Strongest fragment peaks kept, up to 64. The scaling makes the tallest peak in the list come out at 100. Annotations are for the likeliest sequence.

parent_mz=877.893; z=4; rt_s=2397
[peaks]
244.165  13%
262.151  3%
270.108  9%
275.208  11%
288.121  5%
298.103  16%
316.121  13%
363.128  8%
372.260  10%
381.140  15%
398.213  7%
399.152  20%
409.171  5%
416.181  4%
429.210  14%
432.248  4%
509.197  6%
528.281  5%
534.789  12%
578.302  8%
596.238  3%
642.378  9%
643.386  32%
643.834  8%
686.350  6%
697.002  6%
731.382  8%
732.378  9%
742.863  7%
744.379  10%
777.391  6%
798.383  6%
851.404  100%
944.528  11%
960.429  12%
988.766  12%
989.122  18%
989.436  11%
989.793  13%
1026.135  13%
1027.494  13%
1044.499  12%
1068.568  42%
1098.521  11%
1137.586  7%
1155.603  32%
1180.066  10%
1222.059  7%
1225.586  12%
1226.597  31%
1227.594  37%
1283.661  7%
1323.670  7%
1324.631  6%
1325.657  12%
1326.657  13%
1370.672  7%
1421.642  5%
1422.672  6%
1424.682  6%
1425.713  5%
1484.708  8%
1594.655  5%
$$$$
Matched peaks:
* 244.165 = y2
* 372.260 = y3
* 744.379 = y6
* 1068.568 = y9
* 534.789 = y9(2+)
* 1155.603 = y10
* 578.302 = y10(2+)
* 1283.661 = y11
* 1370.672 = y12
* 1484.708 = y13
* 742.863 = y13(2+)
* 1222.059 = y21(2+)
* 988.766 = y26(3+)
* 1137.586 = y10-H2O
* 798.383 = y14-NH3(2+)
* 298.103 = b3-H2O
* 399.152 = b4-H2O
* 288.121 = a3
Match: EGETQSGTFEHESQSDFQNSQSPVQEQDKPK - good, 90%
Molecular formula: C145H218N42O60
Calculated monoisotopic mass: 3507.5298 Da
Explained intensity: 29%
Bonds covered: 10 of 30
Measured neutral mass: 3507.543 Da
Order not shown by the fragments: E1-Q5, S6-E10, H11-Q18, P23-Q25, E26-D28, P30-K31

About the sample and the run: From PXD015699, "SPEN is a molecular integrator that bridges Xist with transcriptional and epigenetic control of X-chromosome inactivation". The origin of the sample is Mus musculus. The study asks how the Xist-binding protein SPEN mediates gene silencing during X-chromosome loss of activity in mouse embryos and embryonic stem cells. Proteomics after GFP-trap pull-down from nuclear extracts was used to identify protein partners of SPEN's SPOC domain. Sample details: material: nuclear extract; extract: GFP-trap immunoprecipitate. The proteins underwent trypsin digestion. Acquisition details: instrument Q Exactive HF-X, fragmentation HCD.